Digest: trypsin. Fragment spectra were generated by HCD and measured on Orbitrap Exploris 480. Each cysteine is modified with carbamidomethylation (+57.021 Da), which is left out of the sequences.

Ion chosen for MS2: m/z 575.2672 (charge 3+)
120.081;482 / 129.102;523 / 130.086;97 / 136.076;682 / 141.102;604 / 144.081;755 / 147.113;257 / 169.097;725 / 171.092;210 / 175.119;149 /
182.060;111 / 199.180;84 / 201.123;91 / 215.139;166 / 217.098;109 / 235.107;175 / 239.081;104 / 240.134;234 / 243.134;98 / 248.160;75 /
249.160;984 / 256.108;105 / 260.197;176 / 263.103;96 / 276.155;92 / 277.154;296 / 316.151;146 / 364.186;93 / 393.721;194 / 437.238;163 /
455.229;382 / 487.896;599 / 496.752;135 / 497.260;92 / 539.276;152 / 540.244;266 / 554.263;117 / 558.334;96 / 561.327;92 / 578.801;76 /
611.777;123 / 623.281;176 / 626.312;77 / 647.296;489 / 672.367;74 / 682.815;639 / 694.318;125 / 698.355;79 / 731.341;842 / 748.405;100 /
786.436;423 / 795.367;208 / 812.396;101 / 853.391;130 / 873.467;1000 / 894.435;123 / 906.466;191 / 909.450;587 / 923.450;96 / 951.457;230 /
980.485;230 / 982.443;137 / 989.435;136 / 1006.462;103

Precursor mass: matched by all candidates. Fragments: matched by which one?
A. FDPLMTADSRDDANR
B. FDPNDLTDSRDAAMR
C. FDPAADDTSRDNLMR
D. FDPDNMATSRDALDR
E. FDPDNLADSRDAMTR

C, i.e. FDPAADDTSRDNLMR.

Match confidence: very likely
Peak assignments:
120.081	Imm-F
175.119	y1
235.107	a2
263.103	b2
487.896	y13^3
496.752	y8^2
554.263	y9^2
611.777	y10^2
647.296	y11^2
682.815	y12^2
731.341	y13^2
Likely interfering peptide: APAPNFTATMK (2+), giving y1 147.113, b2 169.097, b3 240.134, y6 698.355, y7 812.396, y8 909.450, y9 980.485